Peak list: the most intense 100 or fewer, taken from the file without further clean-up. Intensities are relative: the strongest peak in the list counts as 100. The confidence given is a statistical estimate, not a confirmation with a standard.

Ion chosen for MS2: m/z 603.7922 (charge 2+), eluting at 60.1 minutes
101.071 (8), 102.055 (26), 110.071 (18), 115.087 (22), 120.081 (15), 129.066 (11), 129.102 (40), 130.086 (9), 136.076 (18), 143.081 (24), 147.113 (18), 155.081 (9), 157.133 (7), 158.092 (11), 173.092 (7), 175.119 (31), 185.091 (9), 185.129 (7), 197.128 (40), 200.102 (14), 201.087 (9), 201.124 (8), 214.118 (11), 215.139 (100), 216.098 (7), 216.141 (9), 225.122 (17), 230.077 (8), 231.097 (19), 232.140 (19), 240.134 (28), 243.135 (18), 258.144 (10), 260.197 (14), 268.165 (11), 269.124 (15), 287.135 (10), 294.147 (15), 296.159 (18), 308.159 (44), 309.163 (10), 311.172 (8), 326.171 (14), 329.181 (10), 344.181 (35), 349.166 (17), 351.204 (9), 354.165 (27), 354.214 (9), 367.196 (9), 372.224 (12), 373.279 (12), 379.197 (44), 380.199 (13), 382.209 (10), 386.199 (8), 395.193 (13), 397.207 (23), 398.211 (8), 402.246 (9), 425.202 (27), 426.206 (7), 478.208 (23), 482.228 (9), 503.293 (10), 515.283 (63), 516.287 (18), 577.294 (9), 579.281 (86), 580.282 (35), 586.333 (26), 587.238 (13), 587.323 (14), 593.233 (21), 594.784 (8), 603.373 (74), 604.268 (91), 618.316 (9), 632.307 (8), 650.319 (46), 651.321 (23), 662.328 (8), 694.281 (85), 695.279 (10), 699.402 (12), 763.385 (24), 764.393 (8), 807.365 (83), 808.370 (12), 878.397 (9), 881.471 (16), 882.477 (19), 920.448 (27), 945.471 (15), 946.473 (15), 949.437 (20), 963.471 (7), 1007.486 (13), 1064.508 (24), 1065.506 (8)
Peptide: AAGSLLTDEC[+71.0371]R, probability 0.90
Modifications: propionamide on C10
Molecular formula: C48H83N15O19S
Monoisotopic mass: 1205.5710 Da
Explained intensity: 27%
Protein match: ADP-ribose glycohydrolase MACROD1 (Macrod1, Q922B1)
Protein positions: 188-198
Protein's organism: Mus musculus
Precursor neutral mass: 1205.570 Da
Residues the ladder does not order: none
Fragment ions: 102.06 immonium E, 115.09 a_2, 143.08 b_2, 158.09 y_1-17, 175.12 y_1, 200.10 b_3, 216.10 int(AGS), 240.13 int(GSL-18), 258.14 int(GSL), 269.12 b_4-18, 287.14 b_4, 329.18 int(AGSL), 349.17 y_2, 382.21 b_5-18, 478.21 y_3, 593.23 y_4, 594.78 precursor-18(2+), 694.28 y_5, 695.28 y_5 iso1, 807.37 y_6, 808.37 y_6 iso1, 920.45 y_7, 1007.49 y_8, 1064.51 y_9, 1065.51 y_9 iso1

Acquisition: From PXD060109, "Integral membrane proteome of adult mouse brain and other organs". The sample is from Mus musculus. Conditions of this sample: genotype: wild type; material: skeletal muscle; extract: integral membrane fraction (carbonate-extracted); time: adult. Protease used: trypsin.